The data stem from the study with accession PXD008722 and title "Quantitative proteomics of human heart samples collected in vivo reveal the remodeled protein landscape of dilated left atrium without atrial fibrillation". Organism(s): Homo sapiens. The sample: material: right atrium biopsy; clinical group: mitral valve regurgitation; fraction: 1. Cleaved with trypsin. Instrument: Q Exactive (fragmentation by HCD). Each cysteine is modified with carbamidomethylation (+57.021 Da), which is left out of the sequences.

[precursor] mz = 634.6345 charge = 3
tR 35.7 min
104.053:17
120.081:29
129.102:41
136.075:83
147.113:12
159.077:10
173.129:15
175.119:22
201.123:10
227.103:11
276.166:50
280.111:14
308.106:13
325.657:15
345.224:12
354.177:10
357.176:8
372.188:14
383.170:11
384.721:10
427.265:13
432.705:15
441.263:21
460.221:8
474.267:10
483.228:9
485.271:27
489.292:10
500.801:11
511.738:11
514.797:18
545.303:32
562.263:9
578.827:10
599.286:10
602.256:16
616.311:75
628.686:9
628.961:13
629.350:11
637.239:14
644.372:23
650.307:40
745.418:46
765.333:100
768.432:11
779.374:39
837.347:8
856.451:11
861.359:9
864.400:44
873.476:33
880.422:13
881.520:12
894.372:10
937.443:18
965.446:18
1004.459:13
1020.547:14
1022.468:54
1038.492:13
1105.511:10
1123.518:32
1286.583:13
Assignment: KGADIMYTGTVDCWR[+0.9840]K (45%)
Neutral mass: 1900.882 Da
Annotation: 147.11 -> y(1), 650.31 -> y(4), 325.66 -> y(4)++, 765.33 -> y(5), 383.17 -> y(5)++, 864.40 -> y(6), 432.71 -> y(6)++, 965.45 -> y(7), 483.23 -> y(7)++, 1022.47 -> y(8), 511.74 -> y(8)++, 1123.52 -> y(9), 562.26 -> y(9)++, 1286.58 -> y(10), 372.19 -> b(4), 485.27 -> b(5), 616.31 -> b(6), 779.37 -> b(7), 880.42 -> b(8), 937.44 -> b(9), 1038.49 -> b(10), 129.10 -> y(1)-H2O, 1004.46 -> y(8)-H2O, 1105.51 -> y(9)-H2O, 120.08 -> b(3)-H2O++, 354.18 -> b(4)-H2O, 599.29 -> b(6)-NH3, 460.22 -> b(9)-H2O++, 628.96 -> precursor-NH3+++, 159.08 -> internal-TG, 173.13 -> internal-TV-CO, 201.12 -> internal-TV, 357.18 -> internal-GADI, 104.05 -> immonium M, 136.08 -> immonium Y